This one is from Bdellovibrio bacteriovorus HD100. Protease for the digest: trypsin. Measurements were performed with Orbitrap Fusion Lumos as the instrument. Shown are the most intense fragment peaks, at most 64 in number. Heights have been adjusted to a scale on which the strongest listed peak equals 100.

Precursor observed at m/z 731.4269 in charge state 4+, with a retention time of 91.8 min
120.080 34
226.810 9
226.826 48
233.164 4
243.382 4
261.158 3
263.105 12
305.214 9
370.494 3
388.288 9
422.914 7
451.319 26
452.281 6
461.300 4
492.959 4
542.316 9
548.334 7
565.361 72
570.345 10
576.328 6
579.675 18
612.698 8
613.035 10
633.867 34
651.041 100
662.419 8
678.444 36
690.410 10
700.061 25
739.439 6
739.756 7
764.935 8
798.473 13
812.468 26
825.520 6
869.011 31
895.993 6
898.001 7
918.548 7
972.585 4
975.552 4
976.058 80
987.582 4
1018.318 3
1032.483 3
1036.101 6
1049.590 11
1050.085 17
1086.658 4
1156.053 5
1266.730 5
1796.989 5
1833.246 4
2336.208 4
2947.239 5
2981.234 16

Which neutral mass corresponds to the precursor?
Mass (neutral) 2921.678 Da, computed as (m/z − 1.00728) × 4.

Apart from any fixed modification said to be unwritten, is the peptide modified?
Yes: a TMTpro tag on the N-terminus, a TMTpro tag on K3 and a TMTpro tag on K16.

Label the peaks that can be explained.
* 451.319 = y1
* 565.361 = y2
* 678.444 = y3
* 825.520 = y4
* 972.585 = y5
* 1266.730 = b5
* 633.867 = b5++
* 422.914 = b5+++
* 690.410 = b6++
* 492.959 = b7+++
* 812.468 = b8++
* 869.011 = b9++
* 579.675 = b9+++
* 918.548 = b10++
* 612.698 = b10+++
* 976.058 = b11++
* 651.041 = b11+++
* 1049.590 = b12++
* 700.061 = b12+++
* 548.334 = y2-NH3
* 233.164 = internal FL-CO
* 261.158 = internal FL
* 120.080 = F immonium
* 305.214 = cleaved tag
* 613.035 = b10+++ 13C
* 1050.085 = b12++ 13C

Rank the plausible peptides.
(tmtpro)-ERK(tmtpro)EDIPFLVDFFLNK(tmtpro)
Match confidence: very high

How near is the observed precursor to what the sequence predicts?
The expected m/z is 731.4282, making the error -1.8 ppm.

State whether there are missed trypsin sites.
After R2 and K3; 2 in total.

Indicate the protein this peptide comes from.
Nitrogen fixation specific regulatory protein NifA (nifA, Q6MRD2), residues 391 to 406.